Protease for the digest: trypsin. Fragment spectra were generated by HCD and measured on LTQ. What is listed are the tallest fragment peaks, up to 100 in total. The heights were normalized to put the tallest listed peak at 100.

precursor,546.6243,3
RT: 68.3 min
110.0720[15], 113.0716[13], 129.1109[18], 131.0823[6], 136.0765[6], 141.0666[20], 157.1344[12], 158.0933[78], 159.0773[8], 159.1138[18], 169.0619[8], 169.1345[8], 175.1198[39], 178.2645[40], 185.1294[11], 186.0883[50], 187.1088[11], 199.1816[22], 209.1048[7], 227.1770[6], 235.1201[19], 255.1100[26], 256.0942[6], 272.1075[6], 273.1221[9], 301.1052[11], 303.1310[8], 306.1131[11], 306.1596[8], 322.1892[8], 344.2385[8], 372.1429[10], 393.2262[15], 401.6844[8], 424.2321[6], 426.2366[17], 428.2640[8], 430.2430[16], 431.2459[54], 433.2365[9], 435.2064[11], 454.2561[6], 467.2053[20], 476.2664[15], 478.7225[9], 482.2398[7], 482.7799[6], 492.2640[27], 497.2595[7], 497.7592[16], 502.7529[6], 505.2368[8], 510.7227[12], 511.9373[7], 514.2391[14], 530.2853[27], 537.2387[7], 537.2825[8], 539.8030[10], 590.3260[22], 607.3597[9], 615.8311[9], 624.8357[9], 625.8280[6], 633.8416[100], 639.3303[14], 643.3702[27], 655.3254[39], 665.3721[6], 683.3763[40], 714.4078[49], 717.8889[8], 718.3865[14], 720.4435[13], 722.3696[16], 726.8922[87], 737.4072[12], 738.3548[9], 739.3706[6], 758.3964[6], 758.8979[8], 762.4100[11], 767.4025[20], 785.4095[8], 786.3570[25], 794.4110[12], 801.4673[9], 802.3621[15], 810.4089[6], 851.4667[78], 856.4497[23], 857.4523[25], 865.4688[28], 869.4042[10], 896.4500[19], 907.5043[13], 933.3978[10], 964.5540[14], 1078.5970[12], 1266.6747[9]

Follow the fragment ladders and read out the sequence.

For the precursor at m/z 546.6243 in charge state 3+, the neutral mass is 1636.851 Da.

The y ions, taken from the C-terminus, build up from water plus a proton (19.018):
y1 175.1198: +156.1020 = R
y2 322.1892: +147.0694 = F
y3 393.2262: +71.0370 = A
y4 530.2853: +137.0591 = H
y5 643.3702: +113.0849 = L/I
y6 714.4078: +71.0376 = A
y7 851.4667: +137.0589 = H
y8 964.5540: +113.0873 = L/I
y9 1078.5970: +114.0430 = N
y11 1266.6747: +188.0777 = possibly G + M, or S + T
Last y -> MH+ (whole peptide): 371.18 = a stretch of undetermined residues

The b-ion series, read from the N-terminus, with a start of 1.007 (one proton):
b2 186.0883: +185.0810 = possibly A + N, or G + Q
b3 273.1221: +87.0338 = S

Across the two ladders, b 273.1221 to the complement of y 1266.6747: 99.07 = V

Together the steps give <185.0810>SV<188.0777>NLHALHAFR, with each open stretch written as its mass. Read L as L or I.

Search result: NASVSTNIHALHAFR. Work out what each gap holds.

185.0810 = NA (calculated 185.080)
188.0777 = ST (calculated 188.080)
Its calculated mass is 1636.843 Da, and the precursor gives 1636.851.

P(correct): 99%
Peaks accounted for:
175.1198: y_1
322.1892: y_2
393.2262: y_3
530.2853: y_4
643.3702: y_5
714.4078: y_6
851.4667: y_7
426.2366: y_7^2
964.5540: y_8
482.7799: y_8^2
1078.5970: y_9
539.8030: y_9^2
590.3260: y_10^2
1266.6747: y_11
633.8416: y_11^2
683.3763: y_12^2
726.8922: y_13^2
762.4100: y_14^2
186.0883: b_2
273.1221: b_3
624.8357: y_11-H2O^2
717.8889: y_13-H2O^2
169.0619: b_2-NH3
255.1100: b_3-H2O
256.0942: b_3-NH3
158.0933: a_2
157.1344: internal-AL-CO
159.1138: internal-SV-CO
185.1294: internal-AL
187.1088: internal-SV
209.1048: internal-HA
303.1310: internal-STN
110.0720: imm H
Probably co-isolated: ASM[+15.9949]MYGLM[+15.9949]R/2 at m/z 546.24, with b_2 159.0773, b_3 306.1131, y_4 492.2640, y_5 655.3254, y_7 933.3978